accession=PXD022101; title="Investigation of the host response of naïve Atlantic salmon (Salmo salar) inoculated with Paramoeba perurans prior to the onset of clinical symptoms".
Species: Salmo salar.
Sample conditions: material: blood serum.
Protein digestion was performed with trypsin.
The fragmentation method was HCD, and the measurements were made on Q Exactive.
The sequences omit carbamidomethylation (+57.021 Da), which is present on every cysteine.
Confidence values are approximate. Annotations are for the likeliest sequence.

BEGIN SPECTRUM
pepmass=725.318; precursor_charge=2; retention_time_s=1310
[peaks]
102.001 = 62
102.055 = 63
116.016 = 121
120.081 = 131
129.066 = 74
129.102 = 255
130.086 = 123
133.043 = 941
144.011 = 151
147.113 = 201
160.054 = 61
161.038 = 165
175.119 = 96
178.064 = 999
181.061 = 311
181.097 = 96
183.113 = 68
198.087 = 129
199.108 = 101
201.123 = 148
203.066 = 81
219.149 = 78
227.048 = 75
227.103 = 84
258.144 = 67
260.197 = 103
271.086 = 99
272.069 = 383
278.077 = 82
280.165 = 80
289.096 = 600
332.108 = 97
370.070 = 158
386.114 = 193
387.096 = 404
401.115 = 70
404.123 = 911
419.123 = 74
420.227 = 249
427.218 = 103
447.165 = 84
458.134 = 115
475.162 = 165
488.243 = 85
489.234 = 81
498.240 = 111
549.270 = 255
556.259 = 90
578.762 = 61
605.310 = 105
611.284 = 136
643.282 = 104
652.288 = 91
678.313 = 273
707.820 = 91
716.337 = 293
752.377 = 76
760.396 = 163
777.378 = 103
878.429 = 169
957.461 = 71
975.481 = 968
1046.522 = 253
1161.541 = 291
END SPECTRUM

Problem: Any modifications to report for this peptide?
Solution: No, none to report.

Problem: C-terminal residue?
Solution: Lysine, symbol K.

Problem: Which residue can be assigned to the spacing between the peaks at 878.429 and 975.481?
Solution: That is a gap of 97.052, so it matches proline (P) (residue mass 97.053).

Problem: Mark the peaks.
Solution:
147.113 → y1
260.197 → y2
420.227 → y3
549.270 → y4
678.313 → y5
777.378 → y6
878.429 → y7
975.481 → y8
488.243 → y8²⁺
1046.522 → y9
1161.541 → y10
289.096 → b2
404.123 → b3
475.162 → b4
129.102 → y1-H2O
130.086 → y1-NH3
957.461 → y8-H2O
271.086 → b2-H2O
272.069 → b2-NH3
386.114 → b3-H2O
387.096 → b3-NH3
458.134 → b4-NH3
133.043 → a1
447.165 → a4
181.097 → int PT-H2O
183.113 → int TV-H2O
199.108 → int PT
201.123 → int TV
401.115 → int EEC-H2O
419.123 → int EEC
427.218 → int PTVE
556.259 → int PTVEE
102.055 → immonium E

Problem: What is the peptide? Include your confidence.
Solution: CQDAPTVEECIK
Probability: 99%

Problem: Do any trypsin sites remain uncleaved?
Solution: No, none.

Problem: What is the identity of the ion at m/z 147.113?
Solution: mz=147.113; ion=y1; description=the last residue (K), charge 1+

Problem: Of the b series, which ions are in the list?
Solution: b2, b3 and b4.